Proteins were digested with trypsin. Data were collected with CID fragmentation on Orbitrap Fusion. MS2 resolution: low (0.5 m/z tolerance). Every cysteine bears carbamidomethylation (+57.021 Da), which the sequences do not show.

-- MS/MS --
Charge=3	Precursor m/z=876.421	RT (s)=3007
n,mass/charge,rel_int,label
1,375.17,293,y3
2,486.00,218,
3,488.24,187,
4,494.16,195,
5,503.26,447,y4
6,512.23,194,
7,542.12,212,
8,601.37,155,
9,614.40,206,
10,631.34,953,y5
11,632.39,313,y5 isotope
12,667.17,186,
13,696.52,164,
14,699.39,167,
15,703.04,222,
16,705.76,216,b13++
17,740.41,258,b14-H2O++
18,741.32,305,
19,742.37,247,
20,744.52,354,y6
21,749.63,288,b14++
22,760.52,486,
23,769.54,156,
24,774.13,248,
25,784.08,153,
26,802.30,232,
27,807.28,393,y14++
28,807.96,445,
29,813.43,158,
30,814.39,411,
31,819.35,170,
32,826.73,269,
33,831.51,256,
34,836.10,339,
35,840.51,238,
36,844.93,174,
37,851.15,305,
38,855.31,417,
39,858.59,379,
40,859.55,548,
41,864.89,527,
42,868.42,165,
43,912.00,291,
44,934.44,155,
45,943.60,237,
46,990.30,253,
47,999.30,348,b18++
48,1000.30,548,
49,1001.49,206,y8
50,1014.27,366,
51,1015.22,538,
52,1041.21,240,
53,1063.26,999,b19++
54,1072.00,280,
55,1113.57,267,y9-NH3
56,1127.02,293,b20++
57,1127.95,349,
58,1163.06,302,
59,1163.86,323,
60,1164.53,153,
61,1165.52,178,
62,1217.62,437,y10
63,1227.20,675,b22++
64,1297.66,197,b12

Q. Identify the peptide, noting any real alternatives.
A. IAHEQFGCAPGELSEEQLQQAER - high